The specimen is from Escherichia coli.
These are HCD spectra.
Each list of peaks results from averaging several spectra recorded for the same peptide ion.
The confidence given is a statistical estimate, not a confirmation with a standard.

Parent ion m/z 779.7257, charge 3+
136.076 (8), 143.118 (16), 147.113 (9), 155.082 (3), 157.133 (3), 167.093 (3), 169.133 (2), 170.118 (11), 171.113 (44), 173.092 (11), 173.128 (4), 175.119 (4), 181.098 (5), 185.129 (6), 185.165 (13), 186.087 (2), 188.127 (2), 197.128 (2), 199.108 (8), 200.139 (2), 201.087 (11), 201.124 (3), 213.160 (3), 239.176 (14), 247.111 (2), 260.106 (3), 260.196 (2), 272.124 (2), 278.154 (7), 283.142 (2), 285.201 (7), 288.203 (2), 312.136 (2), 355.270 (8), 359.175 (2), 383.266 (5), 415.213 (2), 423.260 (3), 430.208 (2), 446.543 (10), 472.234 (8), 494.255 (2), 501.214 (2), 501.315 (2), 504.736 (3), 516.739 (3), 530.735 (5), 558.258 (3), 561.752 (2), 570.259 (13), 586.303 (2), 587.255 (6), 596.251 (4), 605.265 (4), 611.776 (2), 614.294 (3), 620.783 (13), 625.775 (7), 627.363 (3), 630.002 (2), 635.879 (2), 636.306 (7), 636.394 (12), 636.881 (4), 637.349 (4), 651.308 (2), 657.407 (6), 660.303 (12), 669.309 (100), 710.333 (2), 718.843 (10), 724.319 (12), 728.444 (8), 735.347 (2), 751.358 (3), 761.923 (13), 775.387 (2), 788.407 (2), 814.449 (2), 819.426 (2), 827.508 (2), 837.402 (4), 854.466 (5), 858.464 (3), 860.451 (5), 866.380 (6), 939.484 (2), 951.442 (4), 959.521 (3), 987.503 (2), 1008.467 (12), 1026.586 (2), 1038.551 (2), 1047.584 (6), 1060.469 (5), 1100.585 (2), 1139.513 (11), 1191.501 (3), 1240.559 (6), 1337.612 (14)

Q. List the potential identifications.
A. M(ox)EGKRVALVPTMGNLHDGHMK
Chance of being right: 99%

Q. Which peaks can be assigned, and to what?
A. 143.118 (VA-CO internal), 147.113 (y1), 157.133 (AL-CO internal), 169.133 (VP-CO internal), 171.113 (VA internal), 181.098 (PT-H2O internal), 185.129 (AL internal), 185.165 (LV-CO internal), 197.128 (VP internal), 199.108 (PT internal), 213.160 (LV internal), 278.154 (y2), 285.201 (KR internal), 383.266 (VALV internal), 415.213 (y3), 472.234 (y4), 501.214 (PTMGN internal), 504.736 (y9++), 570.259 (y10++), 587.255 (y5), 611.776 (y11-H2O++), 614.294 (PTMGNL internal), 620.783 (y11++), 660.303 (y12-H2O++), 669.309 (y12++), 710.333 (y13-NH3++), 718.843 (y13++), 724.319 (y6), 775.387 (y14++), 788.407 (b7), 837.402 (y7), 951.442 (y8), 1008.467 (y9), 1139.513 (y10), 1240.559 (y11), 1337.612 (y12)

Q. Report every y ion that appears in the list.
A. y1, y2, y3, y4, y5, y6, y7, y8, y9, y10, y11, y12, y13 and y14.